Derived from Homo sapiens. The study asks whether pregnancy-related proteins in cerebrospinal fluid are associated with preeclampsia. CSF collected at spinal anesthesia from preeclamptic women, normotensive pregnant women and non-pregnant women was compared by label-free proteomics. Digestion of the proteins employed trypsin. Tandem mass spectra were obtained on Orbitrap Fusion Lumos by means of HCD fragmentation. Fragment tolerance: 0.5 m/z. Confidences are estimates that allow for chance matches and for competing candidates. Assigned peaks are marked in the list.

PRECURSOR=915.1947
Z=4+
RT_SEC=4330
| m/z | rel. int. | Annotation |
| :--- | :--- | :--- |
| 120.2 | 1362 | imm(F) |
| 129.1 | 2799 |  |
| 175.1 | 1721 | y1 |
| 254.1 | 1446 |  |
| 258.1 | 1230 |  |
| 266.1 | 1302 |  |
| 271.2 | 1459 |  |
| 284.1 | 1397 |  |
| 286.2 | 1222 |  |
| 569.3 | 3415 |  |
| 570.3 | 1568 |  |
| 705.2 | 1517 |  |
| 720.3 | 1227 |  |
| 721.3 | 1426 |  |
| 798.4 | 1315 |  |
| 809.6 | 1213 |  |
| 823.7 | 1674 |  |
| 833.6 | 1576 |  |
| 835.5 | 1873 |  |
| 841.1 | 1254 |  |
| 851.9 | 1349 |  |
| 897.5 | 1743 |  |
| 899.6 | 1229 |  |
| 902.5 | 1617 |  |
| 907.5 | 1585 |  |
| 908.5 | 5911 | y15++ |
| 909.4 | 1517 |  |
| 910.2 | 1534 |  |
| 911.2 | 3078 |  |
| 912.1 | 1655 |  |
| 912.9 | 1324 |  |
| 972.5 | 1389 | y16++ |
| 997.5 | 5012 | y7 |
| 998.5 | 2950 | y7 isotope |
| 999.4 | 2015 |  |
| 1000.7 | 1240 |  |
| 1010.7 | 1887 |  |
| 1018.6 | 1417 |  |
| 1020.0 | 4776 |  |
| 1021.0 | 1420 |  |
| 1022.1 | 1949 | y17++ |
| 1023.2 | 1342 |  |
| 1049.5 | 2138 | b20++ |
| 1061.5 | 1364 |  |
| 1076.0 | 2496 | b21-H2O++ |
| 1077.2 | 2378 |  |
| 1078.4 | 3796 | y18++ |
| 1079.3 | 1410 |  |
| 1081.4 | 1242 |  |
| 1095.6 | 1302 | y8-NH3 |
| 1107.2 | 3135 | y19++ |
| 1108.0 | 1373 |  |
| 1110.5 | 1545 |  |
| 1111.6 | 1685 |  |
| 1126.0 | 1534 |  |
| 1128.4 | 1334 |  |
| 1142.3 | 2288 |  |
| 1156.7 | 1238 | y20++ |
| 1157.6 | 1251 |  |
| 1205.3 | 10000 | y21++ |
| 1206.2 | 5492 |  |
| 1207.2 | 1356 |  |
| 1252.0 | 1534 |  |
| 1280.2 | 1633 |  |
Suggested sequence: EC(+57.02)VGFEAVQ(+0.98)EVPVGLVQPASATLYDYYNPERR (very weak, 35%)